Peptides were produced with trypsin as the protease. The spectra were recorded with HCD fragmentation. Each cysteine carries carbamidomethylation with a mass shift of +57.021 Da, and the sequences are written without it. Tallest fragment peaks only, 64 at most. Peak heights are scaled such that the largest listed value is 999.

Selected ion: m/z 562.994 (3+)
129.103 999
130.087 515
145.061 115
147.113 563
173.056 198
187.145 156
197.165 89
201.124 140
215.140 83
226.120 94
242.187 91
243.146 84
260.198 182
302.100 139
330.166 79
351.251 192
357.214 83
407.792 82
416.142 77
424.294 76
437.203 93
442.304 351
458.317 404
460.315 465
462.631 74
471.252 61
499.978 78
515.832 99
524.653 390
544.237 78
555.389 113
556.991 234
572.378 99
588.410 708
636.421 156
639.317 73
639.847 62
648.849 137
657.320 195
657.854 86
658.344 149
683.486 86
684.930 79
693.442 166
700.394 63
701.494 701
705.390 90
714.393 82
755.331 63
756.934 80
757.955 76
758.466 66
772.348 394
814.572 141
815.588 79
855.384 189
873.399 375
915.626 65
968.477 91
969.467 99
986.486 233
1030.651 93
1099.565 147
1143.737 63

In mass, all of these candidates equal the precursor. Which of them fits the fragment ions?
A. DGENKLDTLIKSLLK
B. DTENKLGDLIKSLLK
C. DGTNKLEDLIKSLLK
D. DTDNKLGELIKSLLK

A.

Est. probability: 99%
Labelled peaks:
m/z 129.103: y(1)-H2O
m/z 588.410: y(5)
m/z 701.494: y(6)
m/z 147.113: y(1)
m/z 130.087: y(1)-NH3
m/z 460.315: y(4)
m/z 458.317: y(8)^2
m/z 772.348: b(7)
m/z 524.653: y(14)^3
m/z 873.399: b(8)
m/z 442.304: y(4)-H2O
m/z 556.991: p-H2O^3
m/z 986.486: b(9)
m/z 173.056: b(2)
m/z 657.320: b(6)
m/z 351.251: y(6)^2
m/z 855.384: b(8)-H2O
m/z 260.198: y(2)
m/z 693.442: y(12)^2
m/z 636.421: y(11)^2
m/z 187.145: y(3)^2
m/z 1099.565: b(10)
m/z 814.572: y(7)
m/z 201.124: SL internal
m/z 302.100: b(3)
m/z 648.849: b(12)-H2O^2
m/z 145.061: a(2)
m/z 572.378: y(10)^2
m/z 515.832: y(9)^2
m/z 437.203: b(8)^2
m/z 1030.651: y(9)
m/z 242.187: y(2)-H2O
m/z 968.477: b(9)-H2O
m/z 705.390: b(13)-H2O^2
m/z 683.486: y(6)-H2O
m/z 657.854: b(12)^2
m/z 243.146: NK internal
m/z 215.140: TL internal
m/z 357.214: KLD internal
m/z 407.792: y(7)^2
m/z 714.393: b(13)^2
m/z 330.166: LDT internal
m/z 684.930: y(12)-NH3^2
m/z 544.237: b(5)
m/z 416.142: b(4)
m/z 462.631: y(12)^3
m/z 639.317: b(6)-H2O
m/z 915.626: y(8)
m/z 755.331: b(7)-NH3
m/z 1143.737: y(10)